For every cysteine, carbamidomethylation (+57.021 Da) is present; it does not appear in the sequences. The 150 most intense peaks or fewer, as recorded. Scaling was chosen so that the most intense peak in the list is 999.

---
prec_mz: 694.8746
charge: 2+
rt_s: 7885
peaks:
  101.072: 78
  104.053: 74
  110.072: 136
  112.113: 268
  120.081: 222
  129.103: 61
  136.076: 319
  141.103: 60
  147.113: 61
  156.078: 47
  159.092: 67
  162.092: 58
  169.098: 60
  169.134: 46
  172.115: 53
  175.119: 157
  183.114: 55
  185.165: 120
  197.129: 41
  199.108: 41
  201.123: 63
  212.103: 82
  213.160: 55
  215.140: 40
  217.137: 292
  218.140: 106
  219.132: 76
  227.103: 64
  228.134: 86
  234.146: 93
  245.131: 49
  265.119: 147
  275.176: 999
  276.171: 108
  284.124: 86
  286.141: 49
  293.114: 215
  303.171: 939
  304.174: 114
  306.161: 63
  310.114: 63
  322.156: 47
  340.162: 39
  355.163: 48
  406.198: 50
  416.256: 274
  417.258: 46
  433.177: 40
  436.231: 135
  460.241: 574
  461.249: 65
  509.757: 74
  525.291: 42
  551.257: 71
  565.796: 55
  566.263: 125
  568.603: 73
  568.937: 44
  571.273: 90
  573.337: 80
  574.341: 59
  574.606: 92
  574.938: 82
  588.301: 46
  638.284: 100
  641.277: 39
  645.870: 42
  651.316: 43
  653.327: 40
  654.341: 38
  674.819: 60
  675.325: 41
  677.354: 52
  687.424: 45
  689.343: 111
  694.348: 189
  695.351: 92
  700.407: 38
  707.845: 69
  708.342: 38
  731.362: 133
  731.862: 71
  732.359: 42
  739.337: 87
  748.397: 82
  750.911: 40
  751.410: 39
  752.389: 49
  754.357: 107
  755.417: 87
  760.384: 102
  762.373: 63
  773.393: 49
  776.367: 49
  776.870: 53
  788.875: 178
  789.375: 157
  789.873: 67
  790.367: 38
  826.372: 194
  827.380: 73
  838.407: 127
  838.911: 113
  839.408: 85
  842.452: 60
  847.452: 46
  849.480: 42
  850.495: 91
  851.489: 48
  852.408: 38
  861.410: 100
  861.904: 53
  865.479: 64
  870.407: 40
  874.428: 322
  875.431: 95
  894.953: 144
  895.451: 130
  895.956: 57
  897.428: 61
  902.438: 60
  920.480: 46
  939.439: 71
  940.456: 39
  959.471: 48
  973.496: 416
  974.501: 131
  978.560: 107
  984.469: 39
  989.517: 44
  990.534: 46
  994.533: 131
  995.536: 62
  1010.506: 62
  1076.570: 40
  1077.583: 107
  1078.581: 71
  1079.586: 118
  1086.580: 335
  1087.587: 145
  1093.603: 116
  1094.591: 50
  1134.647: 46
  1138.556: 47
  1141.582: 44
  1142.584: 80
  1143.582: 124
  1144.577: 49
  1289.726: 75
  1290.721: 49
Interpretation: (+26)-YLIVNATQPESK, probability 85%
Mods: an acetaldehyde adduct on the N-terminus
Calculated mass: 1387.7347 Da
Precursor mass error: -0.1 ppm
Share of listed intensity explained: 36%
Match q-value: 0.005
From protein: 14-3-3 protein beta/alpha (YWHAB, Q5ZLQ6)
Ion assignments:
a2 275.176
b2 303.171
y4 460.241
y9 973.496
y10 1086.580
y8 874.428
imm Y 136.076
b3 416.256
y10 M+1 1087.587
y9 M+1 974.501
b2 M+1 304.174
y6 689.343
y7 760.384
y8 M+1 875.431
y2 234.146
y5-NH3 571.273
imm Q 101.072
y4 M+1 461.249
y1-H2O 129.103
y1 147.113
a1 162.092
int QPE 355.163
b3 M+1 417.258
y5 588.301
b6 700.407

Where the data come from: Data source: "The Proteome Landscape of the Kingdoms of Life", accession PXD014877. Conditions of this sample: organism: Gallus gallus; fraction: high-pH fraction 7. The digestion used trypsin. Fragmentation was carried out by HCD, with Q Exactive as the instrument.